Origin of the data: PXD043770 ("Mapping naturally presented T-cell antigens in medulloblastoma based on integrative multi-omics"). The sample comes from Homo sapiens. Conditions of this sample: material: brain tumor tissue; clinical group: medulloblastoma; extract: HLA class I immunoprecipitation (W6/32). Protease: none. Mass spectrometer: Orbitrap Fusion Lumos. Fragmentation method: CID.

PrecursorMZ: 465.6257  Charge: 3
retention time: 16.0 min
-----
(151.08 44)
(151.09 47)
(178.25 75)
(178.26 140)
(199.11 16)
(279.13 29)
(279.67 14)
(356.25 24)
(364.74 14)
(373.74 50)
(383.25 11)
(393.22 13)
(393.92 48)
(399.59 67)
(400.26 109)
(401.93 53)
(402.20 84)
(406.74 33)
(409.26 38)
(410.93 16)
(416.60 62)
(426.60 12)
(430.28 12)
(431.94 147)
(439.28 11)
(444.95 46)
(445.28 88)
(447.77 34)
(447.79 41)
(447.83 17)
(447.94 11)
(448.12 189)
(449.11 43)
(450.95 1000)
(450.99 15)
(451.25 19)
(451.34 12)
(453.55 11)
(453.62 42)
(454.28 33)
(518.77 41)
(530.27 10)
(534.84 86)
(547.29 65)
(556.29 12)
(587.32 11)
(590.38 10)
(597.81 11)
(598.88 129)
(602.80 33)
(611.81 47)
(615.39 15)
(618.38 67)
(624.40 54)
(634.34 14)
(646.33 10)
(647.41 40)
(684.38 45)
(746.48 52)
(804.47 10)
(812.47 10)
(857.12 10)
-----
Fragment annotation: 556.29 y4 | 684.38 y5 | 812.47 y6 | 406.74 y6++ | 534.84 y8++ | 598.88 y9++ | 399.59 y9+++ | 647.41 y10++ | 431.94 y10+++ | 199.11 b2 | 356.25 b6++ | 615.39 b10++ | 590.38 y9-NH3++
Rank 1: TPKKKKKRFSF, fairly confident, 90%
PTMs: none | Chemical formula: C66H111N19O14 | Error: -0.4 ppm | Share of listed intensity explained: 18% | Bonds covered: 7 of 10 | Protein match: Myristoylated alanine-rich C-kinase substrate (MARCKS, P29966) | Position in protein: 150-160 | Taxon: Homo sapiens | Observed mass: 1393.855 Da